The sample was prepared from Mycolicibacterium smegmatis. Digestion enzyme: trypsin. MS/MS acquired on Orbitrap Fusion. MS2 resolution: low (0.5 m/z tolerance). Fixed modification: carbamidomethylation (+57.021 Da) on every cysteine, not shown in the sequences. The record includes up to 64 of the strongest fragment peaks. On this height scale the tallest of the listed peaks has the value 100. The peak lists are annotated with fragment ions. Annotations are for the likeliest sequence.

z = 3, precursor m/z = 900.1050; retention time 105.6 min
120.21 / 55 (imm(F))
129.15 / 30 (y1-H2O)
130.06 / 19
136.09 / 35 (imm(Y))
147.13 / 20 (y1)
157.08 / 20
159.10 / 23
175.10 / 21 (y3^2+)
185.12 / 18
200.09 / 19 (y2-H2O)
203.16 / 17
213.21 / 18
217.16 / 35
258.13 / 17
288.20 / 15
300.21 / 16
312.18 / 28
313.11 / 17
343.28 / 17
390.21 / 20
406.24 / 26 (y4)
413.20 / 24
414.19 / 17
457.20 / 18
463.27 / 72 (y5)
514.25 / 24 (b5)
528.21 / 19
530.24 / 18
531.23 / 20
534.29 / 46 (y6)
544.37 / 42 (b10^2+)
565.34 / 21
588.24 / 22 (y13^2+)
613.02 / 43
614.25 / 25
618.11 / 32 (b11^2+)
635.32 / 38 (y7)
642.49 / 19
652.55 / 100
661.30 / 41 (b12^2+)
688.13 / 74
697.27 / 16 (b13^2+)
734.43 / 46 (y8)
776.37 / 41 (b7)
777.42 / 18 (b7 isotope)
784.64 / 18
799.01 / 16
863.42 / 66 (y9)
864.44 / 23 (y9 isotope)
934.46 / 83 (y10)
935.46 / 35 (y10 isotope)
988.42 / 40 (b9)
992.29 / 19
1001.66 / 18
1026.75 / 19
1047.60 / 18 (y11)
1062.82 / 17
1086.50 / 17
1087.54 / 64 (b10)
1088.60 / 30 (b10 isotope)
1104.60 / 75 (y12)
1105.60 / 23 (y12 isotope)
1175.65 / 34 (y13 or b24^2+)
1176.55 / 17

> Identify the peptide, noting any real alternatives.
FGATHVYPDVFSAMAGIAEVTAGGMAK, very strong

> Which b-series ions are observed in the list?
b5, b7, b9, b10, b11, b12 and b13.